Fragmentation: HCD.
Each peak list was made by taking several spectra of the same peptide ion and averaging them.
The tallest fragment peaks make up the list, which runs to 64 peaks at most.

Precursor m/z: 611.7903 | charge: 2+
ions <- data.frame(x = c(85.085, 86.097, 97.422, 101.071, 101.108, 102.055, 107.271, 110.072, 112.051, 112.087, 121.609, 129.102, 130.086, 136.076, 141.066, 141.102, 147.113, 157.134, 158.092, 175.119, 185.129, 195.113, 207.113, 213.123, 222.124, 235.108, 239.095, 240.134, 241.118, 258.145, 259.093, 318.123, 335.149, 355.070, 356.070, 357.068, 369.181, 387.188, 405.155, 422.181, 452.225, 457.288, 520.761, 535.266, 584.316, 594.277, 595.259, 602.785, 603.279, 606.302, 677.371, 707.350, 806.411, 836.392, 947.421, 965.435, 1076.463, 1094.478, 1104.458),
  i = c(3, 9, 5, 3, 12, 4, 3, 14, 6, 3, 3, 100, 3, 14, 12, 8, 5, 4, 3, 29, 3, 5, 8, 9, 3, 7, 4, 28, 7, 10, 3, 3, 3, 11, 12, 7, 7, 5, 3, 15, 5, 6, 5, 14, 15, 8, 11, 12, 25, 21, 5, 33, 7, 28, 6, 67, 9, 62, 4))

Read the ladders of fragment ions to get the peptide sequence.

Neutral mass 1221.566 Da (precursor m/z 611.7903, 2+).

y-ion series, C-terminus onward, starting at 19.018 (water plus a proton):
y1 175.119: +156.101 = R
y? 335.149: +160.030 = a gap (could be C + G, in either order)
y? 422.181: +87.032 = S
y? 535.266: +113.085 = L/I
y? 606.302: +71.036 = A
y? 707.350: +101.048 = T
y? 836.392: +129.042 = E
y? 965.435: +129.043 = E
y? 1094.478: +129.043 = E
Whole peptide (MH+) minus the last y ion: 128.10 = K

Reading from the N-terminal end, the b series starts at a proton (1.007):
b2 258.145: +257.138 = a gap (could be E + K, or R + T, in either order)
b3 387.188: +129.043 = E

Putting the steps together: KEEETALS[gap 160.030]R. This is not a full sequence. L is written for L/I.

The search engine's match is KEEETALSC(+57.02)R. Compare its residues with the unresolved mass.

Gap 160.030 -> C(+57.02) (160.031)
The peptide's calculated mass is 1221.566 Da.

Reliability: 0.99
Peak assignments:
  86.097 Imm-L/I
  101.108 a(1)+
  102.055 Imm-E
  112.087 Imm-R-NH3
  157.134 int(AL-CO)
  158.092 y(1)-NH3+
  175.119 y(1)+
  185.129 int(AL)
  240.134 b(2)-H2O+
  241.118 b(2)-NH3+
  258.145 b(2)+
  259.093 int(EE)
  318.123 y(2)-NH3+
  335.149 y(2)+
  387.188 b(3)+
  405.155 y(3)-NH3+
  422.181 y(3)+
  535.266 y(4)+
  602.785 prec-H2O++
  603.279 prec-NH3++
  606.302 y(5)+
  707.350 y(6)+
  836.392 y(7)+
  947.421 y(8)-H2O+
  965.435 y(8)+
  1076.463 y(9)-H2O+
  1094.478 y(9)+